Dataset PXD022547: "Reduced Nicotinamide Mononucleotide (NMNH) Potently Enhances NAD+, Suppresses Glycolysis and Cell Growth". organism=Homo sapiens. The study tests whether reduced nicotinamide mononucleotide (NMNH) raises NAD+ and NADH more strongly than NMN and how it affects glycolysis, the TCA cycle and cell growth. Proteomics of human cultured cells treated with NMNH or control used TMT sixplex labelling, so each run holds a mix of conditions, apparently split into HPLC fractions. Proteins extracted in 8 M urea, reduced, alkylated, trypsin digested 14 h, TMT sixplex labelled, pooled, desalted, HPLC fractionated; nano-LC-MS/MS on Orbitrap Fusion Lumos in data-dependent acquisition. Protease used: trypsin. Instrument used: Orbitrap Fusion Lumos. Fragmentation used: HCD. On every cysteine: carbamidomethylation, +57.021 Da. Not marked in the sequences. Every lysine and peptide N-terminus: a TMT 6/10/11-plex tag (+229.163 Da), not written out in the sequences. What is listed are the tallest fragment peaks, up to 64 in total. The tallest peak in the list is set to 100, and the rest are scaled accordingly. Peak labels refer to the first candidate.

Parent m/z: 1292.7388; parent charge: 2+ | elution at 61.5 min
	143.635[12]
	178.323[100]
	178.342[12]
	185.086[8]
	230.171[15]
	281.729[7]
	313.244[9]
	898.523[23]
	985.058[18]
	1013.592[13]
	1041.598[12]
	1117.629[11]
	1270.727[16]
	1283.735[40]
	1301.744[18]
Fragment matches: 230.171 = intact tag, 898.523 = y14^2, 985.058 = b14^2, 1013.592 = y16^2, 1041.598 = b15^2, 1117.629 = y10, 1283.735 = b7, 1301.744 = y12
Call: SLETEHKALTSEIALLQSR
Confidence in the match: probable, 90%
Not ruled out: n/a
Modifications: only the fixed ones
Monoisotopic mass: 2583.4638 Da
Mass error: -0.3 ppm
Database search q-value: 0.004
From protein: Dolichyl-diphosphooligosaccharide--protein glycosyltransferase subunit 1 (RPN1, P04843)
Protein positions: 518-536
Protein's organism: Homo sapiens